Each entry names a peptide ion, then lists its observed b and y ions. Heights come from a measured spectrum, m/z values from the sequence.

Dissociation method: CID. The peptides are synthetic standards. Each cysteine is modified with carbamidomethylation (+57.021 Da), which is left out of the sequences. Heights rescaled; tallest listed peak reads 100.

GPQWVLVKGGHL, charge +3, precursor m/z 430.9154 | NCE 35
132.10;1%(y1) 155.08;7%(b2) 256.15;4%(y5++) 269.16;2%(y2) 283.14;7%(b3)
305.69;9%(y6++) 362.23;18%(y7++) 383.20;15%(y4) 411.76;100%(y8++) 454.77;3%(b8++)
469.22;3%(b4) 483.28;1%(b9++) 504.80;73%(y9++) 511.30;13%(y5) 568.29;37%(b5)
580.32;19%(b11++) 610.37;9%(y6) 617.36;3%(y11++) 681.37;5%(b6) 723.45;14%(y7)
780.44;2%(b7) 822.52;3%(y8)

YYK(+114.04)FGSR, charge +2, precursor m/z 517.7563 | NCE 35
175.12;6%(y1) 262.15;4%(y2) 319.17;22%(y3) 327.13;18%(b2) 354.69;24%(y5++)
436.22;26%(y6++) 466.24;84%(y4) 569.27;50%(b3) 708.38;100%(y5) 716.34;11%(b4)
773.36;4%(b5) 860.39;7%(b6) 871.44;6%(y6)

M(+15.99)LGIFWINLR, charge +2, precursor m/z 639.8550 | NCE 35
261.13;21%(b2) 288.20;4%(y2) 318.15;16%(b3) 351.21;1%(y5++) 402.25;21%(y3)
424.74;1%(y6++) 431.23;24%(b4) 481.28;3%(y7++) 515.33;23%(y4) 566.34;5%(y9++)
578.30;21%(b5) 701.41;35%(y5) 764.38;10%(b6) 848.48;100%(y6) 877.46;11%(b7)
961.56;14%(y7) 991.51;3%(b8) 1018.58;43%(y8) 1104.59;4%(b9) 1131.67;3%(y9)

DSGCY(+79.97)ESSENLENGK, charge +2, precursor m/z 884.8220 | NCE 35
318.18;15%(y3) 402.20;5%(y7++) 420.12;6%(b4) 445.71;3%(y8++) 447.22;38%(y4)
553.75;3%(y10++) 560.30;36%(y5) 663.15;24%(b5) 674.35;69%(y6) 675.27;9%(y11++)
755.28;27%(y12++) 783.79;69%(y13++) 792.19;64%(b6) 803.39;51%(y7) 827.31;18%(y14++)
890.42;11%(y8) 966.25;15%(b8) 977.45;100%(y9) 1095.30;33%(b9) 1106.50;56%(y10)
1209.34;20%(b10) 1322.42;52%(b11) 1349.53;41%(y11) 1451.47;45%(b12) 1565.51;19%(b13)
1566.58;7%(y13) 1622.53;6%(b14)

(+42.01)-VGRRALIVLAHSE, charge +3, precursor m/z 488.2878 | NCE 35
148.06;2%(y1) 235.09;22%(y2) 256.16;6%(b4++) 291.68;2%(b5++) 348.22;2%(b6++)
355.21;2%(b3) 372.15;4%(y3) 404.76;2%(b7++) 454.30;4%(b8++) 476.78;43%(y9++)
511.31;18%(b4) 546.36;100%(b10++) 556.27;2%(y5) 614.89;92%(b11++) 655.34;4%(y6)
658.40;4%(b12++)

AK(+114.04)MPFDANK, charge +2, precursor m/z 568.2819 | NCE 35
261.16;12%(y2) 271.64;2%(b4++) 297.65;3%(y5++) 314.18;23%(b2) 332.19;8%(y3)
345.18;1%(b5++) 402.69;2%(b6++) 411.69;3%(y7++) 445.22;76%(b3) 447.22;7%(y4)
495.23;3%(b8++) 532.76;9%(y8++) 542.28;8%(b4) 594.29;2%(y5) 689.34;5%(b5)
691.34;96%(y6) 804.37;14%(b6) 822.38;100%(y7) 875.41;5%(b7) 989.45;16%(b8)

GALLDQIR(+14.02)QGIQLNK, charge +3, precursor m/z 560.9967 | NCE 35
242.15;17%(b3) 355.23;9%(b4) 374.24;3%(y3) 400.73;20%(y7++) 441.26;12%(b8++)
470.26;18%(b5) 485.79;19%(y8++) 502.30;6%(y4) 505.29;9%(b9++) 533.80;7%(b10++)
542.34;24%(y9++) 590.35;8%(b11++) 598.32;4%(b6) 606.36;7%(y10++) 615.38;3%(y5)
654.38;5%(b12++) 663.88;100%(y11++) 672.40;5%(y6) 711.40;11%(b7) 720.42;93%(y12++)
767.94;7%(b14++) 776.96;35%(y13++) 800.46;8%(y7)

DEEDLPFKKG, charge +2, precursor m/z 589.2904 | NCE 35
204.13;11%(y2) 245.08;42%(b2) 288.68;2%(y5++) 332.23;10%(y3) 345.22;8%(y6++)
374.12;20%(b3) 402.73;4%(y7++) 467.26;41%(y8++) 479.30;8%(y4) 487.73;6%(b8++)
489.15;49%(b4) 531.78;44%(y9++) 551.77;16%(b9++) 576.35;100%(y5) 602.23;15%(b5)
689.43;66%(y6) 699.28;4%(b6) 804.46;32%(y7) 846.35;4%(b7) 933.50;25%(y8)
974.45;4%(b8)